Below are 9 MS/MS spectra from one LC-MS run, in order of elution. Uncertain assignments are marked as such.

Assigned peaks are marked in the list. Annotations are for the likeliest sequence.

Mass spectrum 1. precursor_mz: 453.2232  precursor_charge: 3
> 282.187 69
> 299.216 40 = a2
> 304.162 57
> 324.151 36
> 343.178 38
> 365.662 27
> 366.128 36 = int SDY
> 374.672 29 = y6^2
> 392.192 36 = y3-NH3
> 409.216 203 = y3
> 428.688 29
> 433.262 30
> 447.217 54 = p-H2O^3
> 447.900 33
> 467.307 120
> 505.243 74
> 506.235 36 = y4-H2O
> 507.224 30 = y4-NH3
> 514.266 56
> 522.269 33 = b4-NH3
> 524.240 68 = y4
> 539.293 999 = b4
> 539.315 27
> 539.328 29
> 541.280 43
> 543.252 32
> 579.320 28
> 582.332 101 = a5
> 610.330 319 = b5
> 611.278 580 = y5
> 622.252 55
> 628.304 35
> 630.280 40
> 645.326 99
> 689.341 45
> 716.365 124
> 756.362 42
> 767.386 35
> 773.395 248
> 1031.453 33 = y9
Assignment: (cam)-RLPDAHSDYAR (75%) or another sequence or form (25%)

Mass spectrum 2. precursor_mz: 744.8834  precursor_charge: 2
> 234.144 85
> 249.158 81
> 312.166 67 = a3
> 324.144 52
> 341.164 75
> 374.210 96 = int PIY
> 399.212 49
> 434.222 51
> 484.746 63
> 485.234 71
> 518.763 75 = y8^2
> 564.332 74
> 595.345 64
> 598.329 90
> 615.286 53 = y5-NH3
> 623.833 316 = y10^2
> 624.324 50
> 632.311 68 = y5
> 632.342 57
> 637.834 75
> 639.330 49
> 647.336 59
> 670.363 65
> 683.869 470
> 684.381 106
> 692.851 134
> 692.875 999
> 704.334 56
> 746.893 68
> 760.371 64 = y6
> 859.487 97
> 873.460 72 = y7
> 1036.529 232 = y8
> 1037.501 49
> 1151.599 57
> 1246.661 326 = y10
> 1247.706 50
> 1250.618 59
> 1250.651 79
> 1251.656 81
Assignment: (cam)-GQPIYIQFSNHK (35%) or another sequence or form (65%)

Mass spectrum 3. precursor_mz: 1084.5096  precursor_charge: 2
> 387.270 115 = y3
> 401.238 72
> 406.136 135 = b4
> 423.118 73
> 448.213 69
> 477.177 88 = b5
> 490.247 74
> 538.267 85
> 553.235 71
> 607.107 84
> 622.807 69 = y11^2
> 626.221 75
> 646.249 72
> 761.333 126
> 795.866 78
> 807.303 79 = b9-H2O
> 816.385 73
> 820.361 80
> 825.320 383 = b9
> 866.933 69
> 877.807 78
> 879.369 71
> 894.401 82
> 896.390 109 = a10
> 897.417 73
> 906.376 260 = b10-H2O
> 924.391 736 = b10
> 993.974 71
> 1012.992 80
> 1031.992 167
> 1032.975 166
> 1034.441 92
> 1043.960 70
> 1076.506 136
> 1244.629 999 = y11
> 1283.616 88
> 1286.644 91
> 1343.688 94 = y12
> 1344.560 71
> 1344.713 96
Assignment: GSC(cam)TAGGAYVPAM(ox)ADENIIVR (90%)
Precursor error: +0.4 ppm
Intensity explained: 55%
Cleavages seen: 5 of 20
Termini: one end was not made by the enzyme

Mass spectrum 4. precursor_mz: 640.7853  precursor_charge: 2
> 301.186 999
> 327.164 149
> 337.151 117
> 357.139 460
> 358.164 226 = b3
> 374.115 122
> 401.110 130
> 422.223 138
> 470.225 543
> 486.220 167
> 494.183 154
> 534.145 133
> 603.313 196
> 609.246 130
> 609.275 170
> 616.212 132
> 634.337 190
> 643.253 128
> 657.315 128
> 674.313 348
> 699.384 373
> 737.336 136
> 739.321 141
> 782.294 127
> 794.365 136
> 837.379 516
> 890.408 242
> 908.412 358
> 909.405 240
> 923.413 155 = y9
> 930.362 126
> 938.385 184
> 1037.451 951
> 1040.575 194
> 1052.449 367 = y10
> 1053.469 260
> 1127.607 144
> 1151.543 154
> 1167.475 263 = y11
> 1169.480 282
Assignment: IDESD(cam)GTSANSK (35%) or another sequence or form (65%)

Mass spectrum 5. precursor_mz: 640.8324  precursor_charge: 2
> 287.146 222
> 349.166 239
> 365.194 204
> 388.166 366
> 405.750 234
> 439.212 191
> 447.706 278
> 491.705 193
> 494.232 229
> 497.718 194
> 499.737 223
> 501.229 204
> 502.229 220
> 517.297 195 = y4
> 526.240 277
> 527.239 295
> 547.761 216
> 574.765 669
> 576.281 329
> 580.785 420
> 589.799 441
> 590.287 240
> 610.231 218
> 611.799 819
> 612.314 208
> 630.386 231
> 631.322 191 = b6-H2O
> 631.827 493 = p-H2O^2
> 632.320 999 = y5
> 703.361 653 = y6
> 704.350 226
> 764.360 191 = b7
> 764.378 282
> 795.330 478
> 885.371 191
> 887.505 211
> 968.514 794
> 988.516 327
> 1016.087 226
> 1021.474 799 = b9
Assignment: VSFIMADEQLK (60%) or another sequence or form (40%)

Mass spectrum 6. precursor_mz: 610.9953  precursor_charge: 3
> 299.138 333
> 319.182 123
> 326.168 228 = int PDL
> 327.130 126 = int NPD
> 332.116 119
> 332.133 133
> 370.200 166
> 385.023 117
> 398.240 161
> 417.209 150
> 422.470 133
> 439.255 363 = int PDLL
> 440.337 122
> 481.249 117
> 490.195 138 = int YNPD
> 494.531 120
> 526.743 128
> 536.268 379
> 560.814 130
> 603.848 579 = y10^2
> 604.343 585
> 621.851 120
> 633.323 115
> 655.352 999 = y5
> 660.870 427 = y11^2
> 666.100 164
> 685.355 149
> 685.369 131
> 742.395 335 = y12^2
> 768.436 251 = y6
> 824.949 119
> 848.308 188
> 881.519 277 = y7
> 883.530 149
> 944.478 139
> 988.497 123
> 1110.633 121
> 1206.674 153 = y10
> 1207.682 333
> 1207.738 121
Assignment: ALYYNPDLLLHTLER (90%)
Precursor error: -1.9 ppm
Intensity explained: 44%
Cleavages seen: 6 of 14
Termini: one end was not made by the enzyme

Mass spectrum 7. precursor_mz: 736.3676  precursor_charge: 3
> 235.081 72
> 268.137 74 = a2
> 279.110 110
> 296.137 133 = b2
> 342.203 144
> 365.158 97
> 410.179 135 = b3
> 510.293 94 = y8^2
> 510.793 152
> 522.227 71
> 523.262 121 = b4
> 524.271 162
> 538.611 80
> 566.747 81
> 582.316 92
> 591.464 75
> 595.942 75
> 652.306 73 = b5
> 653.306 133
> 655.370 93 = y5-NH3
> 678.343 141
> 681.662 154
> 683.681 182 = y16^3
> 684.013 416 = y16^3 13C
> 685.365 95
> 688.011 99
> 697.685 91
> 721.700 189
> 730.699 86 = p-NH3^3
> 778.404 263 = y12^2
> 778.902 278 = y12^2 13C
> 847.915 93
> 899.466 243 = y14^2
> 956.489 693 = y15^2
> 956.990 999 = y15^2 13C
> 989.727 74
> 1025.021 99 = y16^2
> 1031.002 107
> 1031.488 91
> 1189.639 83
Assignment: (cam)-THNLEPYFESFINNLRR (30%) or TH(cam)NLEPYFESFINNLRR (5%) or another sequence or form (65%)
These differ only in where the modification sits.

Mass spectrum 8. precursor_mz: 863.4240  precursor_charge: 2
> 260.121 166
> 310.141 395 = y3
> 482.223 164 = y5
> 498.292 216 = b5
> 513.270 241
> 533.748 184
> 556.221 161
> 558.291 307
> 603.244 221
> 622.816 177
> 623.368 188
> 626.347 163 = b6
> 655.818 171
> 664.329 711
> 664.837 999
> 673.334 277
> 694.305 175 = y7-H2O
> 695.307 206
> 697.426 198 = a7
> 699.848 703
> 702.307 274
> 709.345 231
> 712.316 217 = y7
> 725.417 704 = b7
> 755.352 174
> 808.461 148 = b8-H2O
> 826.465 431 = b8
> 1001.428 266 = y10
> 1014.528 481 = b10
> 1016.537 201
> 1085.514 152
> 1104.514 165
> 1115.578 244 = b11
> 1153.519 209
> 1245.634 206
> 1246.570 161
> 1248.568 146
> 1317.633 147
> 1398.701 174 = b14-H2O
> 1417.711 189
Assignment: IVGLDQVTGMTETAFGS (99%)
Precursor error: +2.5 ppm
Intensity explained: 36%
Cleavages seen: 8 of 16
Termini: one end was not made by the enzyme

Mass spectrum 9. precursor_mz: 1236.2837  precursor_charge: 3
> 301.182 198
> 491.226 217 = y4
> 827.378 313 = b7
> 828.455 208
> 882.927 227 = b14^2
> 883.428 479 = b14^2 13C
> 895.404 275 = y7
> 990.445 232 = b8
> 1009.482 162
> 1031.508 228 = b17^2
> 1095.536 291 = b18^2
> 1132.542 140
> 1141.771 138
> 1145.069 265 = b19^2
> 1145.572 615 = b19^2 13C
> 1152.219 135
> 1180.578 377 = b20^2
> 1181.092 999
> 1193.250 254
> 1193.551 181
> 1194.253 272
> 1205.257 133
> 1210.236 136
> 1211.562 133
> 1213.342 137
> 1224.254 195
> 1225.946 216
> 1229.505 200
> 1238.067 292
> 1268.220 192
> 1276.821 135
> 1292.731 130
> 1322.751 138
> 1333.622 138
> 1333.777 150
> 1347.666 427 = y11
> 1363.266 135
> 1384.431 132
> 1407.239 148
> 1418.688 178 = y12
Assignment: RGPEC(cam)VQYLQQEYLPSLQVAPEIIQEFC(cam)QAL (90%)
Precursor error: +3.3 ppm
Intensity explained: 43%
Cleavages seen: 9 of 30
Termini: one end was not made by the enzyme

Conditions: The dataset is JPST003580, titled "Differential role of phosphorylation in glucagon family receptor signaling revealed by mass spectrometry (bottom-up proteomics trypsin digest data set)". In terms of species, the sample is from Homo sapiens. Sample conditions: strain: FreeStyle 293-F; material: cells; treatment: vehicle (DMSO); time: 10 min. Enzymatic digestion was performed using trypsin.